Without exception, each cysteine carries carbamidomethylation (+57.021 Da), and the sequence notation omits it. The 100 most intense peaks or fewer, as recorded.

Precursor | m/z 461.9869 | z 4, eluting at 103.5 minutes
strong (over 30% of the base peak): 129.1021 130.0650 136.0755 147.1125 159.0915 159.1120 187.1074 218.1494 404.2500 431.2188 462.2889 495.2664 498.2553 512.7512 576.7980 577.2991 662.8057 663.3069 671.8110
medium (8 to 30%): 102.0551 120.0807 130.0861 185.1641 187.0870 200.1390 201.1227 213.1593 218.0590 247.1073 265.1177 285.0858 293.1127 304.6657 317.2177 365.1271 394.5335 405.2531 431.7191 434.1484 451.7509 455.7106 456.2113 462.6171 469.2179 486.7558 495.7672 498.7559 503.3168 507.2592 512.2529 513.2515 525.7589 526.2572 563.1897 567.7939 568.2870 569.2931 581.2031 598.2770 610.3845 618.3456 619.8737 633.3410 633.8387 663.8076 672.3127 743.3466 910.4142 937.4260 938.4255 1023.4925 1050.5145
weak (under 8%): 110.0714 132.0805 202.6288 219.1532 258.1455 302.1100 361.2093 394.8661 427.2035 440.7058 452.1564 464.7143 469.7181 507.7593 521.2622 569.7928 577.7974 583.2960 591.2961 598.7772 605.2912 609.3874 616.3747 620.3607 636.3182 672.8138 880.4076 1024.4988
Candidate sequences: {"EYIGHRDGIWDVSVAK": "confident, 99%"}
Mods: none | Formula: C83H125N23O25 | Monoisotopic mass: 1843.9217 Da | Precursor mass error: -1.7 ppm | Share of listed intensity explained: 52% | Backbone bonds with an ion: 9 of 15 | From protein: WD repeat-containing protein 37 (WDR37, Q9Y2I8)
Marked peaks: 147.11: y1, 218.15: y2, 317.22: y3, 159.11: y3^2+, 404.25: y4, 202.63: y4^2+, 503.32: y5, 618.35: y6, 293.11: b2, 464.71: b8^2+, 521.26: b9^2+, 671.81: b11^2+, 129.10: y1-H2O, 130.09: y1-NH3, 200.14: y2-H2O, 201.12: y2-NH3, 427.20: b7-H2O^2+, 910.41: b8-H2O, 455.71: b8-H2O^2+, 1023.49: b9-H2O, 512.25: b9-H2O^2+, 512.75: b9-NH3^2+, 605.29: b10-H2O^2+, 662.81: b11-H2O^2+, 102.06: a1, 265.12: a2, 187.11: internal VS, 258.15: internal SVA, 110.07: immonium H, 136.08: immonium Y, 159.09: immonium W, 219.15: y2 isotope, 405.25: y4 isotope, 456.21: b8-H2O^2+ isotope, 513.25: b9-NH3^2+ isotope, 663.31: b11-H2O^2+ isotope, 663.81: b11-H2O^2+ 2nd isotope, 672.31: b11^2+ isotope, 672.81: b11^2+ 2nd isotope, 1024.50: b9-H2O isotope

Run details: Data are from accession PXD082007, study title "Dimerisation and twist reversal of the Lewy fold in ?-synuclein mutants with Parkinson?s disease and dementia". Taxonomy: Homo sapiens. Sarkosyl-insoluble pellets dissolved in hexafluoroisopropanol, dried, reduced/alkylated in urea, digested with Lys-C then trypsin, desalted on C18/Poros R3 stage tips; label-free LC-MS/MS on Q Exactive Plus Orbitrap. The protein sample was treated with trypsin for digestion. Fragmentation was carried out by HCD.